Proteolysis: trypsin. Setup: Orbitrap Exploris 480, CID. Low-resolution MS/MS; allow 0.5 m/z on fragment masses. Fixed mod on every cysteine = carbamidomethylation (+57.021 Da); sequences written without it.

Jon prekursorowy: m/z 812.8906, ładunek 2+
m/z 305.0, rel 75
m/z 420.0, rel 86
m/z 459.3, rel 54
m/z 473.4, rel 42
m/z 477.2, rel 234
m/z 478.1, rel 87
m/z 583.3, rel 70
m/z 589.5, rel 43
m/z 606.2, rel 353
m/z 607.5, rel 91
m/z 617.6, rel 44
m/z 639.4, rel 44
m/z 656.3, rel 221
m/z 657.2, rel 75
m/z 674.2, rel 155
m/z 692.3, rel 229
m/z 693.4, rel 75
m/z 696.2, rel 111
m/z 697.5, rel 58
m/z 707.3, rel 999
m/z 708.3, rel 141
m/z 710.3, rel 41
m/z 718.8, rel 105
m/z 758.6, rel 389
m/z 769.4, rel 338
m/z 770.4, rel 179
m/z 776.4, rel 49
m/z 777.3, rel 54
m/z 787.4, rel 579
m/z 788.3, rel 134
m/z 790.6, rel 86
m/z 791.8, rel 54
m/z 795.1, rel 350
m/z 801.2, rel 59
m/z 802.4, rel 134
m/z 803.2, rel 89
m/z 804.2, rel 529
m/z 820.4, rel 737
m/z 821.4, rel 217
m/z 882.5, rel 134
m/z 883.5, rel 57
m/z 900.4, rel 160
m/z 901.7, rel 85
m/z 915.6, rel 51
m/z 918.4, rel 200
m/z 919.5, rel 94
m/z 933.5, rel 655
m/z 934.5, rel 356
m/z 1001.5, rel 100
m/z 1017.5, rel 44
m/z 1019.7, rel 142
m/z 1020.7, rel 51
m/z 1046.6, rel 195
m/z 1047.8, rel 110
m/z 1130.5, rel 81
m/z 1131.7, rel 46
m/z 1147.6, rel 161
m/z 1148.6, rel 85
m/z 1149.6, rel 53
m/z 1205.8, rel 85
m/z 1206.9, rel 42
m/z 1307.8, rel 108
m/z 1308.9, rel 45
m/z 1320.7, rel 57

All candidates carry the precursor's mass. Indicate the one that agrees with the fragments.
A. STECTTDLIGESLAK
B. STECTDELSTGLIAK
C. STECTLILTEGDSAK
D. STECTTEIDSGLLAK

The peptide is STECTLILTEGDSAK (C).

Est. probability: 0.99
Matched peaks: 305.0 y3 | 477.2 y5 | 478.1 b4 | 606.2 y6 | 674.2 b6-H2O | 692.3 b6 | 693.4 b6 iso1 | 707.3 y7 | 708.3 y7 iso1 | 718.8 y13++ | 769.4 y14++ | 777.3 a7 | 787.4 b7-H2O | 788.3 b7-H2O iso1 | 802.4 y8-H2O | 804.2 precursor-H2O++ | 820.4 y8 | 821.4 y8 iso1 | 900.4 b8-H2O | 915.6 y9-H2O | 918.4 b8 | 919.5 b8 iso1 | 933.5 y9 | 934.5 y9 iso1 | 1001.5 b9-H2O | 1046.6 y10 | 1047.8 y10 iso1 | 1130.5 b10-H2O | 1131.7 b10-H2O iso1 | 1147.6 y11 | 1148.6 b10 | 1149.6 b10 iso1 | 1307.8 y12 | 1308.9 y12 iso1 | 1320.7 b12